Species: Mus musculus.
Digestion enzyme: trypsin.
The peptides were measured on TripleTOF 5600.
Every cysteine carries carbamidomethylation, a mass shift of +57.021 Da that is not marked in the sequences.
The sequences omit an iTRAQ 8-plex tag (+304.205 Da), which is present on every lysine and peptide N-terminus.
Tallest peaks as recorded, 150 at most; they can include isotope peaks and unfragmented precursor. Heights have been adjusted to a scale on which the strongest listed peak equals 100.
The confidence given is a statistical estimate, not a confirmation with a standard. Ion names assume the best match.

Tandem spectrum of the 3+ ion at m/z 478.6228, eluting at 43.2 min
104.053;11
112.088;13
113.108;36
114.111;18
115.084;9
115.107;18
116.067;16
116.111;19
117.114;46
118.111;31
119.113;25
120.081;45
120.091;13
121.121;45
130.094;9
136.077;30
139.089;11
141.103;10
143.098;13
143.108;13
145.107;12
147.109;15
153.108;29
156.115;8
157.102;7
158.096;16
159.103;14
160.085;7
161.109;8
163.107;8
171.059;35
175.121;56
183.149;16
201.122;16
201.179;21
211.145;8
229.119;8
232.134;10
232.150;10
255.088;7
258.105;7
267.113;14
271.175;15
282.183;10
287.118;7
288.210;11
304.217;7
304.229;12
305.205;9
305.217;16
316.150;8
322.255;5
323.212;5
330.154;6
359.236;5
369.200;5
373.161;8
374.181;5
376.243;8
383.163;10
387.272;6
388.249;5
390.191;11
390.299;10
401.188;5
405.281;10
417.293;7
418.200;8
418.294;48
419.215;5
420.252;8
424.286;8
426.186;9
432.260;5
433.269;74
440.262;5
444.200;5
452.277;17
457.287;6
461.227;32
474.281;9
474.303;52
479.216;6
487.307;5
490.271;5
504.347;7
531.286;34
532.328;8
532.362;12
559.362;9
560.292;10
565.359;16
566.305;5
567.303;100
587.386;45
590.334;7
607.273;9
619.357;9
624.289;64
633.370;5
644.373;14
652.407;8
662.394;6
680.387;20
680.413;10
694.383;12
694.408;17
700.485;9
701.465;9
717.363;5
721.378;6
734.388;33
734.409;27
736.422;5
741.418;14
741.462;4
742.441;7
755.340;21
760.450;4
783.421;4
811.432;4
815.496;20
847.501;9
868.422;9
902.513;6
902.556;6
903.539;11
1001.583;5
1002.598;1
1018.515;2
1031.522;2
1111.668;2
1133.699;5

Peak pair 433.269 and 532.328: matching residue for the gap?
gap=99.059; residue=valine (V); residue mass=99.068

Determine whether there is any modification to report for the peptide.
No modification to report.

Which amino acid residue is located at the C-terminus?
The residue is arginine (R).

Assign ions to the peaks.
113.108 -> tag reporter, 114.111 -> tag reporter, 115.107 -> tag reporter, 116.111 -> tag reporter, 117.114 -> tag reporter, 118.111 -> tag reporter, 119.113 -> tag reporter, 121.121 -> tag reporter, 175.121 -> y1, 271.175 -> y2-NH3, 316.150 -> internal-SDL, 387.272 -> y3, 405.281 -> a1, 433.269 -> b1, 474.303 -> y4, 504.347 -> a2, 532.328 -> b2, 587.386 -> y5, 700.485 -> y6, 717.363 -> b4-NH3, 734.388 -> b4, 815.496 -> y7, 902.513 -> y8, 1001.583 -> y9

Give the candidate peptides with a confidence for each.
QVSDLISVLR
Estimated probability: 99%

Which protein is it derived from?
Probable ATP-dependent RNA helicase DDX5 (Ddx5, Q61656), residues 452 to 461.

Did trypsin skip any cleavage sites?
The peptide contains none.